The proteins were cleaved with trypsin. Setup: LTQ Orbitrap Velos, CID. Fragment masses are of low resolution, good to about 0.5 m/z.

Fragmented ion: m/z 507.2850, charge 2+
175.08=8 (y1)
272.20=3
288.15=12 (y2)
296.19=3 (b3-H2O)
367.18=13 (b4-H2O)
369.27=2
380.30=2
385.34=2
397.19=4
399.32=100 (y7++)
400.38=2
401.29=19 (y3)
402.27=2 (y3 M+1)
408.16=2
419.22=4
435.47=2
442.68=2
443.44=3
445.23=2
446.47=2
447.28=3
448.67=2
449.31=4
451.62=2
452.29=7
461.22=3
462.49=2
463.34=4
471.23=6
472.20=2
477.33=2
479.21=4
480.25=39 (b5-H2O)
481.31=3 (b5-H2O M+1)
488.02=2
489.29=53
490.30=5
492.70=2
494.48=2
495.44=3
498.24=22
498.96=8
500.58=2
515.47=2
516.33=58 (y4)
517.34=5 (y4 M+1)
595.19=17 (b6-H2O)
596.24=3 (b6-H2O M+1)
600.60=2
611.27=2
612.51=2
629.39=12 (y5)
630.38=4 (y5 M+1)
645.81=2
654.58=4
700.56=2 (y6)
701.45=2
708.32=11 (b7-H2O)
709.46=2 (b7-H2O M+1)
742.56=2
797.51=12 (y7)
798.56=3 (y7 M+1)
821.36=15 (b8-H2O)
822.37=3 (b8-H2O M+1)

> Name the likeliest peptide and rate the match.
ESPALDLLR
P(correct): 0.99

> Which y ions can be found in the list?
y1, y2, y3, y4, y5, y6 and y7.

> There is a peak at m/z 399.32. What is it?
What appears at m/z 399.32 is y7++, namely the last 7 residues (PALDLLR), charge 2+.

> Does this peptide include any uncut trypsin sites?
Zero.

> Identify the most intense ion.
It is y7++ at m/z 399.32: the last 7 residues (PALDLLR), charge 2+.